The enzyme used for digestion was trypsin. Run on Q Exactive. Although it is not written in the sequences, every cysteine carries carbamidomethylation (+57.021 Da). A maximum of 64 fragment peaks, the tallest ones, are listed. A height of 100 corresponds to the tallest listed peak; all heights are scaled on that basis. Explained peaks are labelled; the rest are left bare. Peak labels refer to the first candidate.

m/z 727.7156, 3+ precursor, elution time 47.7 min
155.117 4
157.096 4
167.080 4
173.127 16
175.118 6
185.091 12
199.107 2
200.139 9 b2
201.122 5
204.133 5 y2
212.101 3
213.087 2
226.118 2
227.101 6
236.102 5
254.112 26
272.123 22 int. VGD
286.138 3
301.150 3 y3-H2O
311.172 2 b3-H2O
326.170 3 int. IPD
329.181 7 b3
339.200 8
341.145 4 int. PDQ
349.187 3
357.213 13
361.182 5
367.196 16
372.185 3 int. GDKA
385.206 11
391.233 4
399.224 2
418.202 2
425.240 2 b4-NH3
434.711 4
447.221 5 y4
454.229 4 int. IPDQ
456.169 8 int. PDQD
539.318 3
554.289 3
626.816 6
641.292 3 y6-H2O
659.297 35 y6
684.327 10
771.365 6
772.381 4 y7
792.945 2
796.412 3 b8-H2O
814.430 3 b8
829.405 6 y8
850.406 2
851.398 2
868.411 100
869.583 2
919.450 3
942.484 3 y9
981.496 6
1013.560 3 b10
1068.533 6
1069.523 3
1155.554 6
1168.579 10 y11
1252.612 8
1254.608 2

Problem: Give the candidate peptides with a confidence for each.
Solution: AKELTVGDKAPELGIPDQDGK, 99%
Likely interfering peptide: SIPSSLPSPPEGER, 2+, precursor 726.87. Ions: y1 175.12, b2 201.12, y3 361.18, b4 385.21, y6 684.33, y7 771.37, y8 868.41, y9 981.50, y10 1068.53, y11 1155.55, y12 1252.61